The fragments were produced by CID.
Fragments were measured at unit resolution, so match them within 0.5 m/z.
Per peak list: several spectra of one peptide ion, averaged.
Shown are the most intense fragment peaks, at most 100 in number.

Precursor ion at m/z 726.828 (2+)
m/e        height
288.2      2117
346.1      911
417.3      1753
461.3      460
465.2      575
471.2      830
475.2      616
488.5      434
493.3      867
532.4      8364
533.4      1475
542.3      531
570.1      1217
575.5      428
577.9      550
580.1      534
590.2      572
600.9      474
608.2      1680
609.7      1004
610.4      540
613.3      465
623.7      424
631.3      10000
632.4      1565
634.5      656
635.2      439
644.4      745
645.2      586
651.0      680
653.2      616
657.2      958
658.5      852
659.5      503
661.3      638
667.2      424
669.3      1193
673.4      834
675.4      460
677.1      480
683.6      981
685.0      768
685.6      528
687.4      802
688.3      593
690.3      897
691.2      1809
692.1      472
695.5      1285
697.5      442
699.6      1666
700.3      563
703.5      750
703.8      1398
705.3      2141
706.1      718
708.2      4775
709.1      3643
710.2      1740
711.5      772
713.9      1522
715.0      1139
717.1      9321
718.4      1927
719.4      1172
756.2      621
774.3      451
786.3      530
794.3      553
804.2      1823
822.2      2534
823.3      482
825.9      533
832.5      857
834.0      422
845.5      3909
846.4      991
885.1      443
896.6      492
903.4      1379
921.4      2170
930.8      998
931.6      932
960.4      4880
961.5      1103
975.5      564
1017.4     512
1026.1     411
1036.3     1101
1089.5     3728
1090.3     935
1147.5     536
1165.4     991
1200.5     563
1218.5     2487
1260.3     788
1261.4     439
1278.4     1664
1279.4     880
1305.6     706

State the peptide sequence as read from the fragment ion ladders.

For precursor m/z 726.828 and charge 2+: neutral mass 1451.641 Da.

Starting from water plus a proton (19.018), the y series reads from the C-terminus:
y2 288.2: +269.2 = a gap consistent with L/I + R
y3 417.3: +129.1 = E
y4 532.4: +115.1 = D
y5 631.3: +98.9 = V
y7 845.5: +214.2 = a gap consistent with D + V, or L/I + T
y8 960.4: +114.9 = D
y9 1089.5: +129.1 = E
y10 1218.5: +129.0 = E
y11 1305.6: +87.1 = S
Last y -> MH+ (whole peptide): 147.0 = F

b series, N-terminal residue first, counted from a proton (1.007):
b 493.3: +492.3 = a stretch of undetermined residues
b 608.2: +114.9 = D
b 822.2: +214.0 = a gap consistent with D + V, or L/I + T
b 921.4: +99.2 = V
b 1036.3: +114.9 = D
b 1165.4: +129.1 = E
b 1278.4: +113.0 = L/I
MH+ less water exceeds the last b ion by 156.2, corresponding to R

These singly charged ions give only part of the sequence: FSEED(214.0 Da)VDELR. L stands for leucine or isoleucine, which have the same mass.

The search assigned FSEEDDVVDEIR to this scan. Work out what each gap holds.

214.0 Da is DV, whose residues add up to 214.095.
The whole peptide comes to 1451.642 Da, against 1451.641 measured.

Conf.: firm
Fragment ions:
288.2 y2
346.1 b3-H2O
417.3 y3
465.2 a4
475.2 b4-H2O
493.3 b4
532.4 y4
533.4 y4+i
590.2 b5-H2O
608.2 b5
609.7 y10^2
613.3 y5-H2O
631.3 y5
632.4 y5+i
705.3 b6-H2O
794.3 a7
804.2 b7-H2O
822.2 b7
823.3 b7+i
845.5 y7
846.4 y7+i
903.4 b8-H2O
921.4 b8
960.4 y8
961.5 y8+i
1036.3 b9
1089.5 y9
1090.3 y9+i
1147.5 b10-H2O
1165.4 b10
1200.5 y10-H2O
1218.5 y10
1278.4 b11
1279.4 b11+i
1305.6 y11